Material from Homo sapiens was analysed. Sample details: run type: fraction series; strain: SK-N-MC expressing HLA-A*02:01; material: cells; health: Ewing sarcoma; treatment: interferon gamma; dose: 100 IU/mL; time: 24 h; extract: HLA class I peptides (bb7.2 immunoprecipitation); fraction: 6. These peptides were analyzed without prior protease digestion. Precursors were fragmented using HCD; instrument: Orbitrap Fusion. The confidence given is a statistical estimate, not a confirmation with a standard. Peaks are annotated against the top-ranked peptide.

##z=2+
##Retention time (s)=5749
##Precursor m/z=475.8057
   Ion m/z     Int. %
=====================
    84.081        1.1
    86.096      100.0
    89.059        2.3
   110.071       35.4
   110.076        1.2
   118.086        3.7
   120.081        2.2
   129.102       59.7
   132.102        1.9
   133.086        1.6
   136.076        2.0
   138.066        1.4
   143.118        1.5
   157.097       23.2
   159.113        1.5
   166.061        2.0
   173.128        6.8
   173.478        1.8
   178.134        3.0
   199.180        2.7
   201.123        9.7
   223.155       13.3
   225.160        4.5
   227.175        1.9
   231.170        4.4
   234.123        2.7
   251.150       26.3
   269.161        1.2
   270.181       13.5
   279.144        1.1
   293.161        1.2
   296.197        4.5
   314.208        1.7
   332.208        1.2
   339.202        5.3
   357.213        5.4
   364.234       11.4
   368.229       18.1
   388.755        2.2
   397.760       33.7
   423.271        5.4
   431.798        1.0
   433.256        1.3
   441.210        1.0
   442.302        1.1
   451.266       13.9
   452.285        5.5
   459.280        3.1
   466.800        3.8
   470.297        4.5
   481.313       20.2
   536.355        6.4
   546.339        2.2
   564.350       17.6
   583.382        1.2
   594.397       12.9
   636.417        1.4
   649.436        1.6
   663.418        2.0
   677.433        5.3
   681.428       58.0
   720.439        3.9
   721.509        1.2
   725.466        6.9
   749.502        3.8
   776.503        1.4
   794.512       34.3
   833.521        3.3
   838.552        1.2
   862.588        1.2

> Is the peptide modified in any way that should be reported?
None.

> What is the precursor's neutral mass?
From (m/z − 1.00728) × 2 we get 949.597 Da.

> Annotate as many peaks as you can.
y1: 118.09
y2: 231.17
y3: 368.23
y4: 481.31
y5: 594.40
y6: 681.43
y7: 794.51
y7²⁺: 397.76
b2: 157.10
b3: 270.18
b4: 357.21
b5: 470.30
b6: 583.38
b7: 720.44
b8: 833.52
y6-H2O: 663.42
y7-H2O: 776.50
y7-H2O²⁺: 388.76
b4-H2O: 339.20
b5-H2O: 452.29
a2: 129.10
a5: 442.30
prec-H2O²⁺: 466.80
internal IS-CO: 173.13
internal LL-CO: 199.18
internal IS: 201.12
internal LH-CO: 223.16
internal LL: 227.18
internal LH: 251.15
internal ISL-H2O: 296.20
internal ISL: 314.21
internal LLH: 364.23
internal SLLH: 451.27
immonium L/I: 86.10
immonium H: 110.07

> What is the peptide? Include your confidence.
GVISLLHLV (prob. 0.99)

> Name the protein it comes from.
Peroxisome biogenesis factor 10 (PEX10, O60683), residues 221 to 229.